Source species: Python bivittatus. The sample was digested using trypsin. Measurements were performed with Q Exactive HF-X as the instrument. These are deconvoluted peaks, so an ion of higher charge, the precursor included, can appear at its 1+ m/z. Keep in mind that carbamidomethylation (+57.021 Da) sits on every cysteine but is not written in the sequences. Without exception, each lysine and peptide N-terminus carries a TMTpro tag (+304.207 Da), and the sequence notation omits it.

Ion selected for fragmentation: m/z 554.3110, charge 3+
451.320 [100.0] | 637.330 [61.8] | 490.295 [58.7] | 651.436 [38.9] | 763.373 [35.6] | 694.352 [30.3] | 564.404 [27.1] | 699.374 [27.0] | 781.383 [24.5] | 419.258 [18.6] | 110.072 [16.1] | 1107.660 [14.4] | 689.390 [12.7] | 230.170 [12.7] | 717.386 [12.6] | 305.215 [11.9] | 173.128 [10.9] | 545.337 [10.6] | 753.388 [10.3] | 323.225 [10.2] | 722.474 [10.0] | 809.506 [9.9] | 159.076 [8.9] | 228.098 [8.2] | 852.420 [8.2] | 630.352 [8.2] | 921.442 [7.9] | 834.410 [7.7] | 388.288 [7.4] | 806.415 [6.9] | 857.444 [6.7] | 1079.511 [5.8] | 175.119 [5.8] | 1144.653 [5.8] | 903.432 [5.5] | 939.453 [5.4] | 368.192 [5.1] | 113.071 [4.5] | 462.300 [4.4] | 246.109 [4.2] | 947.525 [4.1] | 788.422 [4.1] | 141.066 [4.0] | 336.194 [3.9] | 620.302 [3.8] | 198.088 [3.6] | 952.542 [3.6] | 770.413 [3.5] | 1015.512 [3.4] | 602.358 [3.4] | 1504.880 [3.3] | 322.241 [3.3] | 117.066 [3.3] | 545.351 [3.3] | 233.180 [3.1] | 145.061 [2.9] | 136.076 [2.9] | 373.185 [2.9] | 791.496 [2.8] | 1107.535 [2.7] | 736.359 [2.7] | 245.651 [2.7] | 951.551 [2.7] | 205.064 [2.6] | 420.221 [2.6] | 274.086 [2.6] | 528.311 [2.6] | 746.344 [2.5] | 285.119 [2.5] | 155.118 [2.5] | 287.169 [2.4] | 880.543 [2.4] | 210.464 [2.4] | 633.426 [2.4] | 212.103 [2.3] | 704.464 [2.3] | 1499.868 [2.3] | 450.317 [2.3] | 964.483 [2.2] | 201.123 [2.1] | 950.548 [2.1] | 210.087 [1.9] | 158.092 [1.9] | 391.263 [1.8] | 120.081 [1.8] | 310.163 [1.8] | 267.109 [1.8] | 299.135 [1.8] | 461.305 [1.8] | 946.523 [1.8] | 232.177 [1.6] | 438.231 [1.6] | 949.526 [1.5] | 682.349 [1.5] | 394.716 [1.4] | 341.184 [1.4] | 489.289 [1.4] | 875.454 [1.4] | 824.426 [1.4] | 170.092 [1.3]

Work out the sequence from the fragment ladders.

The precursor is at m/z 554.3110, its charge is 3+, and its neutral mass is 1659.911 Da.

y ladder, starting at 19.018 for water plus a proton, read from the C-terminus:
y1 451.320: +432.302 = K(+304.21)
y2 564.404: +113.084 = L/I
y3 651.436: +87.032 = S
y4 722.474: +71.038 = A
y5 809.506: +87.032 = S
y6 880.543: +71.037 = A
Last y ion to whole peptide (MH+): 780.38 = a gap of unknown composition

b series, read from the N-terminus, beginning at a proton (1.007):
b1 419.258: +418.251 = N with the terminal +304.21
b2 490.295: +71.037 = A
b3 637.330: +147.035 = M(+15.99)
b4 694.352: +57.022 = G
b5 781.383: +87.031 = S
b6 852.420: +71.037 = A
b7 939.453: +87.033 = S

Match: NAM(ox)GSASASIK, calculated mass 1659.911 Da. The mass differences alone cannot distinguish L from I.

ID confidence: confident
Fragment assignments: 117.066 is internal GS-28, 141.066 is internal SA-18, 145.061 is internal GS, 159.076 is internal SA, 173.128 is internal SI-28, 201.123 is internal SI, 205.064 is internal M(ox)G, 228.098 is internal SAS-18, 246.109 is internal SAS, 305.215 is whole tag, 391.263 is a1, 419.258 is b1, 451.320 is y1, 462.300 is a2, 490.295 is b2, 564.404 is y2, 620.302 is b3-17, 630.352 is b4-64, 633.426 is y3-18, 637.330 is b3, 651.436 is y3, 694.352 is b4, 704.464 is y4-18, 717.386 is b5-64, 722.474 is y4, 753.388 is a5, 763.373 is b5-18, 781.383 is b5, 788.422 is b6-64, 791.496 is y5-18, 809.506 is y5, 824.426 is a6, 834.410 is b6-18, 852.420 is b6, 875.454 is b7-64, 880.543 is y6, 921.442 is b7-18, 939.453 is b7, 950.548 is y7-17, 1079.511 is b9-18